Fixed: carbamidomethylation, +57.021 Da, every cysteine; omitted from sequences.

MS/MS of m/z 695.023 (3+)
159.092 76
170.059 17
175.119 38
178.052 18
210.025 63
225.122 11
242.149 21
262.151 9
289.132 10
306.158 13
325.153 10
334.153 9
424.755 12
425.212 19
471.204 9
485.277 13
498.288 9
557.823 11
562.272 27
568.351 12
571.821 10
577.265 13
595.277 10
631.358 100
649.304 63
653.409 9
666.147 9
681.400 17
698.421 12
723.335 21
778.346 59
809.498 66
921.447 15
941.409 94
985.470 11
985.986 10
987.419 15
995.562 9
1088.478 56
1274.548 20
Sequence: IQSRPVKWFYESHYSR, high
PTMs: none
Calculated monoisotopic mass: 2082.0435 Da
Bonds covered: 13 of 15
Protein match: Chromosome passenger complex (CPC) protein INCENP N terminal (LtaPh_3539500, A0A640KUY9)
Position in protein: 540-555
Protein's organism: Leishmania tarentolae
Neutral mass: 2082.047 Da
Stretches of unproven order: S3-R4, P5-V6
Ions assigned: {"159.09": "imm. W", "175.12": "y1", "225.12": "b2-NH3", "242.15": "b2", "262.15": "y2", "306.16": "internal-WF-CO", "325.15": "y5++", "334.15": "internal-WF", "425.21": "y3", "471.20": "y7++", "485.28": "b4", "498.29": "b8++", "562.27": "y4", "571.82": "b9++", "649.30": "y5", "653.41": "a6", "681.40": "b6", "778.35": "y6", "809.50": "b7", "921.45": "y14++", "941.41": "y7", "985.47": "y15++", "995.56": "b8", "1088.48": "y8", "1274.55": "y9"}

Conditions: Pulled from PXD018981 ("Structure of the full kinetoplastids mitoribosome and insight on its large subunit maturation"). The study covers Leishmania tarentolae and Trypanosoma cruzi cruzi. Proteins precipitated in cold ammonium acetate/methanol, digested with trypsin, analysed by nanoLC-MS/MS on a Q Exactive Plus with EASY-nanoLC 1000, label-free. Digestion was done with trypsin. The fragmentation method was HCD.